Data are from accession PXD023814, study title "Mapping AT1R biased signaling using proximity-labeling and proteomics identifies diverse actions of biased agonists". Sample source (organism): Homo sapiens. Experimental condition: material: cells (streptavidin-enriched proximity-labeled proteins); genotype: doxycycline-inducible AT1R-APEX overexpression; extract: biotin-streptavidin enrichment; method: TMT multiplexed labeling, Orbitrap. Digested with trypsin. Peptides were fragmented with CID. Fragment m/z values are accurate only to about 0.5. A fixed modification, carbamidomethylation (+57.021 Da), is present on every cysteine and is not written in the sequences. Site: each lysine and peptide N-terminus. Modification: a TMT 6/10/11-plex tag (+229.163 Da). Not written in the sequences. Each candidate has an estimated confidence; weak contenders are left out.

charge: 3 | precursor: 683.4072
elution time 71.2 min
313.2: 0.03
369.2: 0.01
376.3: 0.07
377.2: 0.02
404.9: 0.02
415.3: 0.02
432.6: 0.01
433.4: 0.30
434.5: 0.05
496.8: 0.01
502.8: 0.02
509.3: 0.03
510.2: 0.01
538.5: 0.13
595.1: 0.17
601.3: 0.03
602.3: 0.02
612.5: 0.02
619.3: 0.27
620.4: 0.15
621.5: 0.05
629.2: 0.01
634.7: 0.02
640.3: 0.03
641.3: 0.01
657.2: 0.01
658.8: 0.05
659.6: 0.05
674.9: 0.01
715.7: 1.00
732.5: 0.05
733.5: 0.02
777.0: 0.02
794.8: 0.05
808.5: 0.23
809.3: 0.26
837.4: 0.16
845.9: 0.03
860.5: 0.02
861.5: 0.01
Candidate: QAPNPAPVALQLWGK - 99%
Modifications: only the fixed ones
Formula: C90[13C]8H156N22[15N]2O23
Error: +0.7 ppm
Intensity explained: 78%
Cleavages seen: 9 of 14
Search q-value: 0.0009
Precursor neutral mass: 2047.200 Da
Assigned peaks: 376.3 y1 | 433.4 y2 | 619.3 y3 | 732.5 y4 | 860.5 y5 | 845.9 y14(2+) | 640.3 b4 | 502.8 b8(2+) | 538.5 b9(2+) | 595.1 b10(2+) | 658.8 b11(2+) | 715.7 b12(2+) | 601.3 y3-H2O | 509.3 b3-NH3 | 808.5 b6 or b13(2+) | 837.4 b14(2+) or y14-NH3(2+) | 377.2 y1 M+1 | 434.5 y2 M+1 | 510.2 b3-NH3 M+1 | 641.3 b4 M+1 | 733.5 y4 M+1 | 861.5 y5 M+1